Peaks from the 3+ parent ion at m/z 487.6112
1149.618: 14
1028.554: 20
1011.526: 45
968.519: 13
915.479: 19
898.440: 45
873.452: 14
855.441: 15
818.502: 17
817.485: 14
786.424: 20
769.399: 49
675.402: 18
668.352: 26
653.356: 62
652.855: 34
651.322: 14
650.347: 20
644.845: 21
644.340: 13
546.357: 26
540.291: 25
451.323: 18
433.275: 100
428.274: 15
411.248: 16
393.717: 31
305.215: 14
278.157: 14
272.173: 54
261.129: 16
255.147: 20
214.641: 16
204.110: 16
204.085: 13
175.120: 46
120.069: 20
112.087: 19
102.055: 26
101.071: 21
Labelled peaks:
* 101.071 = imm Q
* 102.055 = imm E
* 112.087 = imm R-17
* 175.120 = y(1)
* 214.641 = y(3)^2
* 255.147 = y(2)-17
* 272.173 = y(2)
* 305.215 = tag ion
* 393.717 = y(6)^2
* 411.248 = y(3)-17
* 428.274 = y(3)
* 433.275 = b(1)
* 540.291 = y(4)-17
* 546.357 = b(2)
* 668.352 = y(5)-17
* 675.402 = b(3)
* 769.399 = y(6)-17
* 786.424 = y(6)
* 898.440 = y(7)-17
* 1011.526 = y(8)-17
* 1028.554 = y(8)
First choice: [TMTpro]-QIETQERPR, confident, 99%
Mods: a TMTpro tag on the N-terminus
Formula: C55[13C]7H106N18[15N]2O20
Error: +3.4 ppm
Share of listed intensity explained: 64%
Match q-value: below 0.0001
Organism: Mus musculus
Observed mass: 1459.812 Da
Order not shown by the fragments: T4-E6

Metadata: The sample comes from Mus musculus. Recorded for this sample: material: medial prefrontal cortex. enzyme=trypsin. For these measurements the instrument was Orbitrap Fusion Lumos.